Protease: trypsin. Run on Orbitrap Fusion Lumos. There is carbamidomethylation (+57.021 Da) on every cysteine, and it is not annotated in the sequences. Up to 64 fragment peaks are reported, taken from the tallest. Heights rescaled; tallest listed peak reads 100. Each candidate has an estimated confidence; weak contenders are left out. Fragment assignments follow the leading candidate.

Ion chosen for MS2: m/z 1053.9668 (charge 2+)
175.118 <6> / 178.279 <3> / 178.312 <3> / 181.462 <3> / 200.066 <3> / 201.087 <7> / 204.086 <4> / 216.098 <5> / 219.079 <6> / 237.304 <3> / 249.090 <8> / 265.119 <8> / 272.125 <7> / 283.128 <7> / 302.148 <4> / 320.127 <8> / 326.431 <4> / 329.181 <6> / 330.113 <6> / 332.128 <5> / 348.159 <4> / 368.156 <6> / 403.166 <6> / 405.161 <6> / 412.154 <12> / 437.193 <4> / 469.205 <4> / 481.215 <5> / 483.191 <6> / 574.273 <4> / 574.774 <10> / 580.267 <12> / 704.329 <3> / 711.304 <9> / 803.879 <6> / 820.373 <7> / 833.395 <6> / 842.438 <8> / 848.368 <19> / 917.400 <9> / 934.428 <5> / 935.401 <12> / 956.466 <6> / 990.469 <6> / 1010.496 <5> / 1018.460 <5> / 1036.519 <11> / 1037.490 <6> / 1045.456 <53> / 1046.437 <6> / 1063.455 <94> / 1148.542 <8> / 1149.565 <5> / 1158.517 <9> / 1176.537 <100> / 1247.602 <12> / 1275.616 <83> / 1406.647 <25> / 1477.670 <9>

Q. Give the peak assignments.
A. 283.128 y2, 368.156 b3, 469.205 b4, 711.304 b6, 848.368 b7, 935.401 b8, 1063.455 b9, 1176.537 b10, 1275.616 b11, 1406.647 b12, 1477.670 b13, 803.879 b14++, 265.119 y2-H2O, 412.154 y3-H2O, 483.191 y4-H2O, 917.400 b8-H2O, 1046.437 b9-NH3, 1158.517 b10-H2O, 580.267 b10-NH3++, 820.373 a7, 1148.542 a10, 1045.456 parent-NH3++, 201.087 internal AE, 216.098 internal SQ, 219.079 internal AM[Oxidation], 249.090 internal M[Oxidation]T, 272.125 internal AEA, 320.127 internal AM[Oxidation]T, 329.181 internal SQI, 332.128 internal MAE, 403.166 internal MAEA, 481.215 internal HTQN

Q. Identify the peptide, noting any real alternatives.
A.
- TEHTQNHSQIVMAEAM[Oxidation]TY - 0.99

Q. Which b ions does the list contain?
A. b3, b4, b6, b7, b8, b9, b10, b11, b12, b13 and b14.